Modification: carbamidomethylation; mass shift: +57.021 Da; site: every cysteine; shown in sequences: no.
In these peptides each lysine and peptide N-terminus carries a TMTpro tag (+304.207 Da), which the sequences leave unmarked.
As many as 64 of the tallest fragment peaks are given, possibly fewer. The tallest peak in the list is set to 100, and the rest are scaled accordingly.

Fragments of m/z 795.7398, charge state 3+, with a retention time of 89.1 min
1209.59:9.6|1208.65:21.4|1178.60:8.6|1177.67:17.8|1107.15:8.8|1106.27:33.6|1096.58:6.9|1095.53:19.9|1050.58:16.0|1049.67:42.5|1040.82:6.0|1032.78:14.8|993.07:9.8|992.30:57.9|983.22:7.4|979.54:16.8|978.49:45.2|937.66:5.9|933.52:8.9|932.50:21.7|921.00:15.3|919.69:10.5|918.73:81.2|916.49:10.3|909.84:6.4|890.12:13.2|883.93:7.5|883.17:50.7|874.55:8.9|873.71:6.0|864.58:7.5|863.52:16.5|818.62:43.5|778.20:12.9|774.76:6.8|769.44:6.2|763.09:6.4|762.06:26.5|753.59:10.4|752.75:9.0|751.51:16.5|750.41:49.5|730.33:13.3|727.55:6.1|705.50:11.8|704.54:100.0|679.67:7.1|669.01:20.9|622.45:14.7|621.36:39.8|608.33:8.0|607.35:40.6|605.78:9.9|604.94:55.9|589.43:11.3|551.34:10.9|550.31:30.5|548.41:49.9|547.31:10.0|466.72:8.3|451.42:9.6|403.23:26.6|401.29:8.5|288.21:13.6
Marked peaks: b10++ = 704.54 | b14++ = 918.73 | b15++ = 992.30 | b8++ = 604.94 | b13++ = 883.17 | b7++ = 548.41 | y6 = 750.41 | y8 = 978.49 | b12++ = 818.62 | b16++ or y9 = 1049.67 | b3 = 607.35 | y5 = 621.36 | b17++ = 1106.27 | y4 = 550.31 | y3 = 403.23 | b11++ = 762.06 | b6 = 932.50 | b8 = 1208.65 | b9++ = 669.01 | b7 = 1095.53 | y10 = 1177.67 | y8 iso1 = 979.54 | y6 iso1 = 751.51 | y7 = 863.52 | y5 iso1 = 622.45 | y2 = 288.21 | y15++ = 890.12 | y10++ or b3-H2O = 589.43 | y4 iso1 = 551.34 | b8 iso1 = 1209.59 | b6 iso1 = 933.52 | y10 iso1 = 1178.60 | b5++ = 401.29 | b3 iso1 = 608.33 | y7 iso1 = 864.58 | b15-H2O++ = 983.22 | b7 iso1 = 1096.58 | y12++ = 727.55
Putative peptide: SNTPPMYLQADIEAFDIR
Estimated probability: 99%
Modified residues: only the fixed ones; Molecular formula: C100[13C]7H166N24[15N]2O33S; Matched intensity: 81%; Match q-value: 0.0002; Protein's organism: Homo sapiens; Residues whose order the peaks leave open: S1-T3

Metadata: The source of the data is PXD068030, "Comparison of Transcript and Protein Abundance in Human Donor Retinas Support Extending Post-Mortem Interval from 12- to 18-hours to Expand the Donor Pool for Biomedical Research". Sample origin: Homo sapiens. The study tested whether extending the post-mortem interval from 12 to 18 hours changes transcript and protein abundance in human donor retinas. Paired eyes from 7 donors were used: the right eye retina was preserved at 12 hours and the left eye at 18 hours. Proteins were measured by TMTpro 16-plex quantitative proteomics, with all samples in one multiplex split into high-pH fractions. Experimental condition: material: retina (macular punch inferior to fovea); mixed in multiplex: post-mortem interval 12 h and 18 h, 7 donors; fraction: high pH fraction 24% acetonitrile. The enzyme used for digestion was trypsin. The peptide ions were fragmented by CID; the mass spectrometer was Orbitrap Eclipse. Fragment tolerance: 0.5 m/z.